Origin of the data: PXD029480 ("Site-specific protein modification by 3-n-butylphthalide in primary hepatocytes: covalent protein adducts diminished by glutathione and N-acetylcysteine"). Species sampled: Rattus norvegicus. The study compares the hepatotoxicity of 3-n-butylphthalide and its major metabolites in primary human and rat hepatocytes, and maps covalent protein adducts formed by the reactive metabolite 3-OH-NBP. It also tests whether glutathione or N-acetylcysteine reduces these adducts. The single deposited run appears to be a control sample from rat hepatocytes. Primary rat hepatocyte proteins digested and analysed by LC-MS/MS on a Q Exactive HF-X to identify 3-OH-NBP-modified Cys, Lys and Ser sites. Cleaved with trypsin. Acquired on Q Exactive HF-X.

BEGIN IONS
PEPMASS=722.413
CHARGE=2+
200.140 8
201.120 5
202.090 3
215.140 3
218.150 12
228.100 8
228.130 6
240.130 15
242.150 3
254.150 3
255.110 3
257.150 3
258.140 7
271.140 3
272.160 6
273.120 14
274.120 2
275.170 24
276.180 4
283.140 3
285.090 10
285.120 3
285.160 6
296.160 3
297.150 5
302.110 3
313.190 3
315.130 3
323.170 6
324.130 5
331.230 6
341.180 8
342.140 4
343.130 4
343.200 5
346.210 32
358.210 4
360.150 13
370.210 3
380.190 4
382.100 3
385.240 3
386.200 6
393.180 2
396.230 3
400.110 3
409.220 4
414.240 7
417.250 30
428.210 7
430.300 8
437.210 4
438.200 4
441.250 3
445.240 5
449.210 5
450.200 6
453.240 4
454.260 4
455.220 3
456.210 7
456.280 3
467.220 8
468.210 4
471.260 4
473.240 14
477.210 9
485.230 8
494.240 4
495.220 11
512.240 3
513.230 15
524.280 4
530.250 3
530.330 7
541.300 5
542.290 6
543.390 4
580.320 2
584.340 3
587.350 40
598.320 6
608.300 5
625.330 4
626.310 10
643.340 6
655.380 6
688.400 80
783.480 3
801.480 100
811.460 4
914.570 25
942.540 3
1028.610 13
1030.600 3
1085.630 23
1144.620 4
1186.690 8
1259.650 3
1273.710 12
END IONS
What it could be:
- GISTGNIITGLAAGAK (99%)
Formula: C62H110N18O21 | Share of listed intensity explained: 64% | Cleavages seen: 13 of 15 | Source protein: Carbamoyl-phosphate synthase [ammonia], mitochondrial (Cps1, P07756) | Organism: Rattus norvegicus | Cleavage: one end was not made by the enzyme
Fragment matches:
| m/z | ion |
|---|---|
| 218.150 | y2+ |
| 275.170 | y3+ |
| 346.210 | y4+ |
| 417.250 | y5+ |
| 530.330 | y6+ |
| 587.350 | y7+ |
| 688.400 | y8+ |
| 801.480 | y9+ |
| 914.570 | y10+ |
| 1028.610 | y11+ |
| 1085.630 | y12+ |
| 1186.690 | y13+ |
| 1273.710 | y14+ |
| 258.140 | b3+ |
| 530.250 | b6+ |
| 643.340 | b7+ |
| 200.140 | y2-H2O+ |
| 201.120 | y2-NH3+ |
| 783.480 | y9-H2O+ |
| 240.130 | b3-H2O+ |
| 341.180 | b4-H2O+ |
| 512.240 | b6-H2O+ |
| 513.230 | b6-NH3+ |
| 625.330 | b7-H2O+ |
| 626.310 | b7-NH3+ |
| 215.140 | internal-IT |
| 242.150 | internal-GLA |
| 254.150 | internal-ITG-H2O |
| 255.110 | internal-TGN-H2O |
| 271.140 | internal-AAGA |
| 272.160 | internal-ITG |
| 273.120 | internal-TGN |
| 343.200 | internal-TGLA |
| 360.150 | internal-STGN |
| 386.200 | internal-TGNI |